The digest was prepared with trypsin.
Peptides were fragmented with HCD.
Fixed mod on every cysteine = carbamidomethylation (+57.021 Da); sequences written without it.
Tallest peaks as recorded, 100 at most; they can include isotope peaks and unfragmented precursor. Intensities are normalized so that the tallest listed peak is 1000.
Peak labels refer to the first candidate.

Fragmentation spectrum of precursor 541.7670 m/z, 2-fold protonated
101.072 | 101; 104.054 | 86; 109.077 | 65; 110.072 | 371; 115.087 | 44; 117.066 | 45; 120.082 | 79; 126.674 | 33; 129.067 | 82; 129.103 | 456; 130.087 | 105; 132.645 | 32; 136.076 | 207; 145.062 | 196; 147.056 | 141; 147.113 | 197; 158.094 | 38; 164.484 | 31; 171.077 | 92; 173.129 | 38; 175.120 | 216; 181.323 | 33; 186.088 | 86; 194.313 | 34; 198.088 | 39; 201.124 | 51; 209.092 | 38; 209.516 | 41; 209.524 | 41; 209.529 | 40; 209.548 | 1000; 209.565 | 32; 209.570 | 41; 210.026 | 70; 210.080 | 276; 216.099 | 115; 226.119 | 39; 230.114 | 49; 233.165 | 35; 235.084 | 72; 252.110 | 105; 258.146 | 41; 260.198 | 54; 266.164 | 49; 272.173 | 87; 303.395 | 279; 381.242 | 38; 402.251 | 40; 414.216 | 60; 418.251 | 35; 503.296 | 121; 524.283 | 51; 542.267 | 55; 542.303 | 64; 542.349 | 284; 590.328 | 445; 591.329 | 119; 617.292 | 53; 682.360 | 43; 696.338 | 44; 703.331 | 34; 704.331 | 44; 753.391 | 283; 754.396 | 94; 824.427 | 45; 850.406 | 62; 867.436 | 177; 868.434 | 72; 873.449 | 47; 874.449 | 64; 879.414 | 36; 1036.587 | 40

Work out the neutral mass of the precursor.
The m/z less the proton mass (1.00728), all multiplied by 2, is 1081.519 Da.

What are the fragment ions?
y1 175.120 | y3 402.251 | y4 503.296 | y5 590.328 | y6 753.391 | y7 867.436 | b2 145.062 | b3 216.099 | y1-NH3 158.094 | y7-NH3 850.406 | b3-H2O 198.088 | a2 117.066 | immonium Q 101.072 | immonium Y 136.076 | y5 isotope 591.329 | y6 isotope 754.396 | y7 isotope 868.434

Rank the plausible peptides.
  SGANYSTQVR, probability 99%

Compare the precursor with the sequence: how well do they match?
Error +3.9 ppm vs. calculated m/z 541.7649.

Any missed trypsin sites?
No missed cleavages.

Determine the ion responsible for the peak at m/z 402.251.
m/z 402.251 is labelled y3, which refers to the last 3 residues (QVR), charge 1+.